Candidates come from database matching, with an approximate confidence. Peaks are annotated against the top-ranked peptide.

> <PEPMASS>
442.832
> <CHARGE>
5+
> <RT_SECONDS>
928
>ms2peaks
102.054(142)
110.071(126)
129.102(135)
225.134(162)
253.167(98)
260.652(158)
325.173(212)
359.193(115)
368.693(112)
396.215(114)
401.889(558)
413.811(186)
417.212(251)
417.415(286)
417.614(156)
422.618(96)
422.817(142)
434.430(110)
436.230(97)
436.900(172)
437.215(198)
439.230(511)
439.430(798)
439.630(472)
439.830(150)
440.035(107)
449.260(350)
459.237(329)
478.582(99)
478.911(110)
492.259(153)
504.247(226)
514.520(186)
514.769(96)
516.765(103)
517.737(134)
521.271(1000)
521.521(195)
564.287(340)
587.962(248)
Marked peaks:
* 401.889 = y_10^3
* 459.237 = y_12^3 +GD
* 492.259 = y_13^3 +V
* 521.271 = y_14^3 +S
* 564.287 = y_15^3 +E
* 587.962 = y_16^3 +A
* 449.260 = b_3 +[+42.0106]-LRH
* 225.134 = b_3^2
* 260.652 = b_4^2 +A
* 325.173 = b_5^2 +E
* 368.693 = b_6^2 +S
* 504.247 = b_9^2 +VGD
* 129.102 = y_1-18
* 439.230 = precursor-18^5
* 439.430 = precursor-17^5
* 102.054 = imm. E
* 110.071 = imm. H
* 439.630 = precursor-17^5 iso1
* 439.830 = precursor-17^5 iso2
Candidate: [+42.0106]-LRHAESVGDGERVSRSREK, probability 90%
Elemental formula: C89H152N34O32
Calculated mass: 2209.1312 Da
Explained intensity: 67%
Cleavages seen: 6 of 18

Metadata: Biological source: Homo sapiens. The digest was prepared with trypsin. The method of fragmentation was HCD.